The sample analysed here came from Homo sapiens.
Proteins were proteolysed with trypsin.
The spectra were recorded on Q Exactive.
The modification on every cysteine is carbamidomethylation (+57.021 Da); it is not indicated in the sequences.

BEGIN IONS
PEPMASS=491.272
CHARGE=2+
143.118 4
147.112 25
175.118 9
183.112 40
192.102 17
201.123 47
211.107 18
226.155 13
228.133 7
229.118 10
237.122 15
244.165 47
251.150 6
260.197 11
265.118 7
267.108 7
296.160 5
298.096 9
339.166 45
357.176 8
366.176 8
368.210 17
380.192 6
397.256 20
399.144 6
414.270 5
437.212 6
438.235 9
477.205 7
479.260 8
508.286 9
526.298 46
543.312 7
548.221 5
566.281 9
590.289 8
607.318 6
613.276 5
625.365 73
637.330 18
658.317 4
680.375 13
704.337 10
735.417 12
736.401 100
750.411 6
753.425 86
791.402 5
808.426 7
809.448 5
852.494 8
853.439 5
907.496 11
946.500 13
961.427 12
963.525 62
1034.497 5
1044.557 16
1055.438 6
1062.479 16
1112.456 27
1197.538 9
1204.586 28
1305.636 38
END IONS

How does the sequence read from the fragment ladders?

The precursor at m/z 491.272, charge 2+, has a neutral mass of 980.529 Da.

y series, C-terminal end first, starting from the mass of water plus a proton (19.018):
y1 147.112: +128.094 = K
y2 260.197: +113.085 = L/I
y3 397.256: +137.059 = H
y4 526.298: +129.042 = E
y5 625.365: +99.067 = V
y6 753.425: +128.060 = Q
y7 852.494: +99.069 = V
Taking the last y ion from MH+ leaves 129.04 = E

b series, read from the N-terminus, beginning at a proton (1.007):
b2 229.118: +228.111 = possibly D + L/I, or E + V, or M + P
b3 357.176: +128.058 = Q

Record: peptide EVQVEHIK, matched; mass 980.529 Da, calculated. Caveat: nothing in these steps tells L from I.

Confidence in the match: 99%
Fragment ions: y1 (147.112), a2 (201.123), b2-18 (211.107), int. VQ (228.133), b2 (229.118), int. HI (251.150), y2 (260.197), int. EH (267.108), b3-18 (339.166), b3 (357.176), int. VEH (366.176), y6-18(2+) (368.210), int. EHI (380.192), y3 (397.256), b4-18 (438.235), int. VEHI (479.260), y4-18 (508.286), y4 (526.298), y5 (625.365), b6-18 (704.337), y6-18 (735.417), y6-17 (736.401), y6 (753.425), y7 (852.494)